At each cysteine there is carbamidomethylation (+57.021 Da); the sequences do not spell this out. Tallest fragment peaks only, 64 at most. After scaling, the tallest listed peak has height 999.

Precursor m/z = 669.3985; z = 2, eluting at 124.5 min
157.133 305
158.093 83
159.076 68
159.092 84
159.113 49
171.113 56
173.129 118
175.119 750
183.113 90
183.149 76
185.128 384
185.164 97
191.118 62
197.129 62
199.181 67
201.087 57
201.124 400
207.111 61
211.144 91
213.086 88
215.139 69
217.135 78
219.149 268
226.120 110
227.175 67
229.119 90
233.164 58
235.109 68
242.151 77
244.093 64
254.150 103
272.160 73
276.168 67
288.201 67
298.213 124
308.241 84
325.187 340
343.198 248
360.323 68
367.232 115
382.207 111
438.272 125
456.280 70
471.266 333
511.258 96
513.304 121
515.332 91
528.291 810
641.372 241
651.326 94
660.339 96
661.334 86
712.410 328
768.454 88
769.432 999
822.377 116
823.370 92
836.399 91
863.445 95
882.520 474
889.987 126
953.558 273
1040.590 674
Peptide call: ALISALGALGPAQR
How sure: very high
PTMs: none | Elemental formula: C59H104N18O17 | Precursor error: -0.2 ppm | Cleavages seen: 10 of 13 | Protein match: Ca2+-dependent membrane-binding protein annexin (THAPSDRAFT_268316, B8BV10) | Residues: 41-54 | Observed mass: 1336.782 Da
Explained peaks:
157.133 305 a2
158.093 83 y1-NH3
159.076 68 int. SA
159.092 84 unknown
159.113 49 unknown
171.113 56 int. LG
173.129 118 int. IS-CO
175.119 750 y1
183.113 90 int. IS-H2O
183.149 76 unknown
185.128 384 b2
185.164 97 unknown
191.118 62 unknown
197.129 62 unknown
199.181 67 int. LI-CO
201.087 57 unknown
201.124 400 int. IS
207.111 61 unknown
211.144 91 unknown
213.086 88 unknown
215.139 69 unknown
217.135 78 unknown
219.149 268 unknown
226.120 110 int. GPA
227.175 67 int. LI
229.119 90 unknown
233.164 58 unknown
235.109 68 unknown
242.151 77 int. ALG
244.093 64 unknown
254.150 103 int. ISA-H2O
272.160 73 int. ISA
276.168 67 unknown
288.201 67 unknown
298.213 124 b3
308.241 84 unknown
325.187 340 unknown
343.198 248 unknown
360.323 68 unknown
367.232 115 b4-H2O
382.207 111 unknown
438.272 125 b5-H2O
456.280 70 b5
471.266 333 y4
511.258 96 y5-NH3
513.304 121 unknown
515.332 91 unknown
528.291 810 y5
641.372 241 y6
651.326 94 unknown
660.339 96 unknown
661.334 86 unknown
712.410 328 y7
768.454 88 unknown
769.432 999 y8
822.377 116 unknown
823.370 92 unknown
836.399 91 unknown
863.445 95 unknown
882.520 474 y9
889.987 126 unknown
953.558 273 y10
1040.590 674 y11

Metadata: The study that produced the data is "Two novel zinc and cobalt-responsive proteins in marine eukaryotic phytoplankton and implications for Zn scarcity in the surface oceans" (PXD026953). Log-phase biomass pooled from duplicate cultures; SDS/HEPES lysis, DTT/iodoacetamide, magnetic bead (SP3-like) cleanup, overnight trypsin digestion; reverse-phase LC-MS/MS on a Q Exactive, technical triplicate injections, spectral counting. The sample was digested using trypsin. The instrument was Q Exactive.